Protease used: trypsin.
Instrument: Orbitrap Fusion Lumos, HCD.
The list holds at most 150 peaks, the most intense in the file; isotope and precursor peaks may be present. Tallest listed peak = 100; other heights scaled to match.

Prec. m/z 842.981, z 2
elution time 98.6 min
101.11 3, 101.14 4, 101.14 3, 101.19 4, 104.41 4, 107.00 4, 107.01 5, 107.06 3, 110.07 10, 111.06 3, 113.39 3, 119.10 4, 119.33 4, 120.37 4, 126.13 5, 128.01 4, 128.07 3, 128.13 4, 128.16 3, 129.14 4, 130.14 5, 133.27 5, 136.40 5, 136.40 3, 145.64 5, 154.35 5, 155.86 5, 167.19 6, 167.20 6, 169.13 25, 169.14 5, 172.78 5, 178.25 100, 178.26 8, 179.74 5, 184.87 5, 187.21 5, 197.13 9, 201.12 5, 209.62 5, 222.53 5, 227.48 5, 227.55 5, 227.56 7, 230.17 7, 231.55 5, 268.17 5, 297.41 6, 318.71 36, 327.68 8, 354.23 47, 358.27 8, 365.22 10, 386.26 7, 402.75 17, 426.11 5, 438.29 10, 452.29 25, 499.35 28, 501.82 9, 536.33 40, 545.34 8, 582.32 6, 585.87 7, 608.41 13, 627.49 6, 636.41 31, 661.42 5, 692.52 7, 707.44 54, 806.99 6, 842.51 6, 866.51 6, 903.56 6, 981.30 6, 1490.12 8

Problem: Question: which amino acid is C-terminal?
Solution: Tyrosine, symbol Y.

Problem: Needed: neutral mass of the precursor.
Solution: 1683.947 Da. Working: subtract the proton mass 1.00728 from the m/z, then multiply by 2.

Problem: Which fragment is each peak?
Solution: 110.07 (imm H) | 126.13 (tag reporter) | 128.13 (tag reporter) | 129.14 (tag reporter) | 130.14 (tag reporter) | 230.17 (intact tag) | 268.17 (internal-APV) | 358.27 (a2) | 386.26 (b2) | 452.29 (b7++) | 499.35 (b3) | 501.82 (b8++) | 536.33 (b9-H2O++) | 545.34 (b9++) | 585.87 (b10-H2O++) | 608.41 (a4) | 636.41 (b4) | 707.44 (b5) | 903.56 (b7)

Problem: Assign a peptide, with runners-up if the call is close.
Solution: (tmt)-GVIHAPVVSVVTDY, probability 99%

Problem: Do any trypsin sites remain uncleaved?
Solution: No missed sites.

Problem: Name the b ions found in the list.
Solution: b2, b3, b4, b5, b7, b8 and b9.